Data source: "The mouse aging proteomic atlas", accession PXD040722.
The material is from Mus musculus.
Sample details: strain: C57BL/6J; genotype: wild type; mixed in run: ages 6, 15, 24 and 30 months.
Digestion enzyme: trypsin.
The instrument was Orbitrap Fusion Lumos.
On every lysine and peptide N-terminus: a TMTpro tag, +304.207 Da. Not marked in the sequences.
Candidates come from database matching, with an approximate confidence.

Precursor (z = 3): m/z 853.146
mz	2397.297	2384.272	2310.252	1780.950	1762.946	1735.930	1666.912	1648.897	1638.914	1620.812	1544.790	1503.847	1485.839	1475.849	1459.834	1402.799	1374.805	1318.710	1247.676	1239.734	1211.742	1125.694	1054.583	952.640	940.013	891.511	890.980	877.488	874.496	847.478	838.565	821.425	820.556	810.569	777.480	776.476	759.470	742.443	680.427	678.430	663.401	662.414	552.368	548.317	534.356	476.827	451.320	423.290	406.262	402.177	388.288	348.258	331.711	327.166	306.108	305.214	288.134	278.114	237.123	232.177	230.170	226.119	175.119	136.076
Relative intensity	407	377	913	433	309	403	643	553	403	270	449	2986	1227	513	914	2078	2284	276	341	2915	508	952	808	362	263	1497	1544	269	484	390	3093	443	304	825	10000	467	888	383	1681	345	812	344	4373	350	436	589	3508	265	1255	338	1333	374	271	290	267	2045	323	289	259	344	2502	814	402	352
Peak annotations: 451.320 -> y1 | 552.368 -> y2 | 680.427 -> y3 | 777.480 -> y4 | 1054.583 -> y6 | 406.262 -> b1 | 838.565 -> b2 | 1125.694 -> b4 | 1239.734 -> b5 | 1402.799 -> b6 | 1503.847 -> b7 | 1666.912 -> b8 | 1780.950 -> b9 | 890.980 -> b9²⁺ | 534.356 -> y2-H2O | 662.414 -> y3-H2O | 663.401 -> y3-NH3 | 331.711 -> y3-H2O²⁺ | 759.470 -> y4-H2O | 874.496 -> y5-NH3 | 820.556 -> b2-H2O | 1485.839 -> b7-H2O | 1648.897 -> b8-H2O | 1762.946 -> b9-H2O | 810.569 -> a2 | 1211.742 -> a5 | 1374.805 -> a6 | 1475.849 -> a7 | 1638.914 -> a8 | 847.478 -> precursor-NH3³⁺ | 226.119 -> PQ internal | 278.114 -> NY internal | 288.134 -> PW[Trp->Kynurenin] internal | 327.166 -> PQT internal | 402.177 -> PW[Trp->Kynurenin]N internal | 136.076 -> Imm-Y | 305.214 -> intact tag
Interpretation: TKPW[Trp->Kynurenin]NYTYNPQTK
Estimated confidence: high, 90%
Elemental formula: C99[13C]21H184N22[15N]6O32 | Bonds covered: 11 of 12 | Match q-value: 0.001 | Neutral mass: 2556.416 Da | Stretches of unproven order: P3-W4